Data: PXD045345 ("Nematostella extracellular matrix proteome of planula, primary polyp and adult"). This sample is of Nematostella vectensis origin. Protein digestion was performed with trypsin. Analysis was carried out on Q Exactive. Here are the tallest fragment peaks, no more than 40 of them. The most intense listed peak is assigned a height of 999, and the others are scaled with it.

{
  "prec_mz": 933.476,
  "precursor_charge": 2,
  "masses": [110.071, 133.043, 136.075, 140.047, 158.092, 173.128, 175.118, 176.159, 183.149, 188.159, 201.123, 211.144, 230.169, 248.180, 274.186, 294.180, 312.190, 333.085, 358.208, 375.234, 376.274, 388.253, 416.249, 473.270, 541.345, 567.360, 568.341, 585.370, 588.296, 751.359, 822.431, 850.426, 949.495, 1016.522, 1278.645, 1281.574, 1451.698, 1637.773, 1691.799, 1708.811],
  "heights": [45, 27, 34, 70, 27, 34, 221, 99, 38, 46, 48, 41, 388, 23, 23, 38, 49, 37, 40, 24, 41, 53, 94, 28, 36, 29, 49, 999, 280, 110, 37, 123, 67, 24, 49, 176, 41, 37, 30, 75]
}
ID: (tmt)-WGDYVVC(cam)GDPLTVR
Estimated confidence: firm
Modified residues: a TMT 6/10/11-plex tag on the N-terminus and carbamidomethylation on C7
Explained intensity: 85%
Bonds covered: 10 of 13
Protein match: Protein kinase domain-containing protein (NEMVEDRAFT_v1g237729, A7REV8)
Protein positions: 1081-1094
Labelled peaks: 175.118 -> y1, 274.186 -> y2, 375.234 -> y3, 585.370 -> y5, 1016.522 -> y9, 1278.645 -> y11, 416.249 -> b1, 473.270 -> b2, 588.296 -> b3, 751.359 -> b4, 850.426 -> b5, 949.495 -> b6, 1281.574 -> b9, 158.092 -> y1-17, 358.208 -> y3-17, 567.360 -> y5-18, 568.341 -> y5-17, 388.253 -> a1, 822.431 -> a5, 173.128 -> int(TV-28), 183.149 -> int(PL-28), 201.123 -> int(TV), 211.144 -> int(PL), 294.180 -> int(PLT-18), 312.190 -> int(PLT), 333.085 -> int(C(cam)GD), 133.043 -> immonium C(cam), 136.075 -> immonium Y, 230.169 -> whole tag